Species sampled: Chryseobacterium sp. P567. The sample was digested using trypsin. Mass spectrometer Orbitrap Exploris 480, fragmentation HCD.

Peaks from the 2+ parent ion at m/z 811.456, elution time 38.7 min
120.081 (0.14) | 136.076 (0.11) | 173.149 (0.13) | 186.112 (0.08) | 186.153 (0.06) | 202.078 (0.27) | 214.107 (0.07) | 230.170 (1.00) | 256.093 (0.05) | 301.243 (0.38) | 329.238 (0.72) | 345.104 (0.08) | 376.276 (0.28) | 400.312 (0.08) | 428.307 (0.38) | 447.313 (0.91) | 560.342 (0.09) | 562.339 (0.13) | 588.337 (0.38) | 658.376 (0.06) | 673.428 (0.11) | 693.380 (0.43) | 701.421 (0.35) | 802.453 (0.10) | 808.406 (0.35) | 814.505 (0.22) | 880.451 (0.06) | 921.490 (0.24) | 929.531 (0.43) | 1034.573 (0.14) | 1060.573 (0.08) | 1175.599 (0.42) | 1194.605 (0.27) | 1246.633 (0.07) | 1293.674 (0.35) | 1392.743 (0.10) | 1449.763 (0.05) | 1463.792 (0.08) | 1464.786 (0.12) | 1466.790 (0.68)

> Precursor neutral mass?
Taking the proton mass 1.00728 off the m/z and then multiplying by 2 gives 1620.897 Da.

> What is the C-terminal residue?
K, that is, lysine.

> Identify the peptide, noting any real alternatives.
[TMT6plex]-VVC[Carbamidomethyl]LIDMDAK[TMT6plex]
Confidence: secure
Other candidates: -

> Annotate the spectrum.
- y1, 376.276
- y2, 447.313
- y3, 562.339
- y4, 693.380
- y5, 808.406
- y6, 921.490
- y7, 1034.573
- y8, 1194.605
- y9, 1293.674
- b1, 329.238
- b2, 428.307
- b3, 588.337
- b4, 701.421
- b5, 814.505
- b6, 929.531
- b7, 1060.573
- b8, 1175.599
- b9, 1246.633
- a1, 301.243
- a2, 400.312
- a3, 560.342
- a4, 673.428
- parent-H2O 2+, 802.453
- whole tag, 230.170